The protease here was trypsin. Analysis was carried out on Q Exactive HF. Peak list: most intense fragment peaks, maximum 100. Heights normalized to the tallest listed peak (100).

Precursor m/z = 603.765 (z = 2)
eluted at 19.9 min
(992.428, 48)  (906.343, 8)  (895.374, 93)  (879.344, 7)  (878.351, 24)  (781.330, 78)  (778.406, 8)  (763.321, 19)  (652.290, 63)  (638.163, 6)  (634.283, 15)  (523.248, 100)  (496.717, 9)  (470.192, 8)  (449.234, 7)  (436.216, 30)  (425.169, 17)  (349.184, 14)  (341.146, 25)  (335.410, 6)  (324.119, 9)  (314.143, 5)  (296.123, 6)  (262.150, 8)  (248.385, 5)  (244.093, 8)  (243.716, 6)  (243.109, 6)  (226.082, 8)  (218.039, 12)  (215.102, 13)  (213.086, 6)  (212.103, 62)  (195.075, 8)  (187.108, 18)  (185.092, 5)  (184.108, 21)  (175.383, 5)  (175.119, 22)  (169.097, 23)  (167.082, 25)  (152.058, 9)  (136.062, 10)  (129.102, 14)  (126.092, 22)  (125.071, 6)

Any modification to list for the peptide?
No, nothing to report.

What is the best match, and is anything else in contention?
#1 VDPNEESSSSR, secure, 99%

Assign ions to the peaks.
175.12 y1 | 184.11 internal-PN-CO | 185.09 internal-DP-CO | 187.11 a2 | 212.10 internal-PN | 213.09 internal-DP | 215.10 b2 | 226.08 internal-NE-H2O | 244.09 internal-NE | 262.15 y2 | 341.15 internal-PNE | 349.18 y3 | 436.22 y4 | 496.72 y9²⁺ | 523.25 y5 | 634.28 y6-H2O | 652.29 y6 | 763.32 y7-H2O | 781.33 y7 | 878.35 y8-NH3 | 895.37 y8 | 992.43 y9

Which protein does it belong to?
Uncharacterized protein (ALT_3616, A0AAN4PL16, Aspergillus lentulus), residues 126 to 136; the same sequence is also encoded elsewhere (other genes: 2).

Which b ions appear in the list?
b2.